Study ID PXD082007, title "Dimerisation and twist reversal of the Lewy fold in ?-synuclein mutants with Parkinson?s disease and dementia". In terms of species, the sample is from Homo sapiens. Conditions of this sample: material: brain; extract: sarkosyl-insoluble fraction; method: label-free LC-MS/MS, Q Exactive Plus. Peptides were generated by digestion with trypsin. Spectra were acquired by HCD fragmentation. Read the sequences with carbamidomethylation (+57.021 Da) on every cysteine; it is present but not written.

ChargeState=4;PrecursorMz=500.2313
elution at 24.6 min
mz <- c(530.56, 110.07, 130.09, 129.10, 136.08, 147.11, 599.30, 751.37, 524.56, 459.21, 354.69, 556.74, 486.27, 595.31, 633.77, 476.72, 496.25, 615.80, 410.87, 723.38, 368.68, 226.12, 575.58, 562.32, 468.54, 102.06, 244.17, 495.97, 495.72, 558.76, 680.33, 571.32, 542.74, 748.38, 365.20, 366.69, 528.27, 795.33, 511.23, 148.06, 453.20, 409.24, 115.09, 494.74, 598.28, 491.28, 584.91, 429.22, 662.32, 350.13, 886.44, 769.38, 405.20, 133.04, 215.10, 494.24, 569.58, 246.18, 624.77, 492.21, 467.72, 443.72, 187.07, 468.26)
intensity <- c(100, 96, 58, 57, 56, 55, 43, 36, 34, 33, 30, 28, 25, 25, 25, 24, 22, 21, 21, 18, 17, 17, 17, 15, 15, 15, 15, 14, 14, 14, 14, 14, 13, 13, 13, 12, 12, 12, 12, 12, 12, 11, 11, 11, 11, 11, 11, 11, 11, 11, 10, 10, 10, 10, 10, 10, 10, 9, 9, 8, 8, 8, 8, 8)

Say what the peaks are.
  110.07 H immonium
  129.10 y1-H2O+
  130.09 y1-NH3+
  133.04 C(cam) immonium
  136.08 Y immonium
  147.11 y1+
  187.07 internal-AD
  246.18 y2+
  350.13 internal-ADY
  365.20 b3+
  366.69 y6++
  368.68 b6++
  409.24 y3+
  443.72 y8++
  467.72 b8-H2O++
  468.54 b12+++
  476.72 b8++
  492.21 b13+++
  495.97 parent-NH3++++
  528.27 b4+
  530.56 b14+++
  556.74 b9++
  584.91 b15+++
  595.31 y5+
  599.30 b5+
  624.77 b11-H2O++
  633.77 b11++
  795.33 b14++
  886.44 y8+

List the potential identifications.
ARHYAHTDCPGHADYVK (prob. 99%)